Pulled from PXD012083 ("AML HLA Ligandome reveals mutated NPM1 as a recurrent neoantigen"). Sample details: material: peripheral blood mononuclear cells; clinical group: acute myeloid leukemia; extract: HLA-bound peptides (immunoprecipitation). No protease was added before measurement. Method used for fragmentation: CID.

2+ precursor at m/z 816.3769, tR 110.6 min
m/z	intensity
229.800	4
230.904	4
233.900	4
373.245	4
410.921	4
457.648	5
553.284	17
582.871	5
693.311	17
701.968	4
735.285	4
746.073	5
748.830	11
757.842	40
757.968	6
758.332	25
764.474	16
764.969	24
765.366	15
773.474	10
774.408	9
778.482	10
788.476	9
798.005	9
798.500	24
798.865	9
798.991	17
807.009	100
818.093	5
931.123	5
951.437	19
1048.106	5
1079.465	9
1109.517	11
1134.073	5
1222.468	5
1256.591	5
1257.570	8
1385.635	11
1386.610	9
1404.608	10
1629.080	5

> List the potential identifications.
ARPNNPDWGTFEEV - 99%

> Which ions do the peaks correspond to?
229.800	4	none
230.904	4	none
233.900	4	none
373.245	4	none
410.921	4	none
457.648	5	none
553.284	17	b5
582.871	5	none
693.311	17	b12 2+
701.968	4	none
735.285	4	none
746.073	5	none
748.830	11	b13-H2O 2+
757.842	40	b13 2+
757.968	6	none
758.332	25	none
764.474	16	none
764.969	24	none
765.366	15	b7
773.474	10	none
774.408	9	none
778.482	10	none
788.476	9	none
798.005	9	none
798.500	24	none
798.865	9	none
798.991	17	none
807.009	100	none
818.093	5	none
931.123	5	none
951.437	19	b8
1048.106	5	none
1079.465	9	y9
1109.517	11	b10
1134.073	5	none
1222.468	5	none
1256.591	5	b11
1257.570	8	none
1385.635	11	b12
1386.610	9	y12-H2O
1404.608	10	y12
1629.080	5	none

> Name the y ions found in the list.
y9 and y12.

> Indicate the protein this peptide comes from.
Fibrinogen alpha chain (FGA, P02671), residues 403 to 416.

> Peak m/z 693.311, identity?
The peak at m/z 693.311 comes from b12 2+, that is, the first 12 residues (ARPNNPDWGTFE), charge 2+.

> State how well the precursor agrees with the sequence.
The m/z calculates to 816.3761, so the error is +1.0 ppm.